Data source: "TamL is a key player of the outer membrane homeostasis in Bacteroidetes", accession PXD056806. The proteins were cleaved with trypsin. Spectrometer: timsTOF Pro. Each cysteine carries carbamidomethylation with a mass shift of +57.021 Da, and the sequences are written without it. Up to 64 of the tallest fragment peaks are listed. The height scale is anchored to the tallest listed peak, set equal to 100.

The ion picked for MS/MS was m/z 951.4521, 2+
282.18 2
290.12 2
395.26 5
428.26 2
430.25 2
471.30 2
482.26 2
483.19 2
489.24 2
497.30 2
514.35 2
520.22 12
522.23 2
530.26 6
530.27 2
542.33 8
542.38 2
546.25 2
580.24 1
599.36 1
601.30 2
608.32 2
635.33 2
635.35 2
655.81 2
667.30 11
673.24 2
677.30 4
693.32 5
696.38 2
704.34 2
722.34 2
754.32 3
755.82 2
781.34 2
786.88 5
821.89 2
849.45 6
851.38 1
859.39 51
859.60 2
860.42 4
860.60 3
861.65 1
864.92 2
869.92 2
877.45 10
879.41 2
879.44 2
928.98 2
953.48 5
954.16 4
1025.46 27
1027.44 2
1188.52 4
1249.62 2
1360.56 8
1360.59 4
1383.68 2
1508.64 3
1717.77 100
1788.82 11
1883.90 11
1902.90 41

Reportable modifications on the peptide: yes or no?
Modifications to report: none.

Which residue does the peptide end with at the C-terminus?
That is glutamate (E).

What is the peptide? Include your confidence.
LAPIFGDYPFNFKDEE - 99%

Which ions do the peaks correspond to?
b3: 282.18
b4: 395.26
y4: 520.22
int. PIFGD: 530.26
b5: 542.33
b6: 599.36
y5: 667.30
int. PIFGDY: 693.32
y12²⁺: 754.32
y6: 781.34
a8: 849.45
y14²⁺: 859.39
b8: 877.45
y8: 1025.46
y9: 1188.52
y11: 1360.56
y14: 1717.77
y15: 1788.82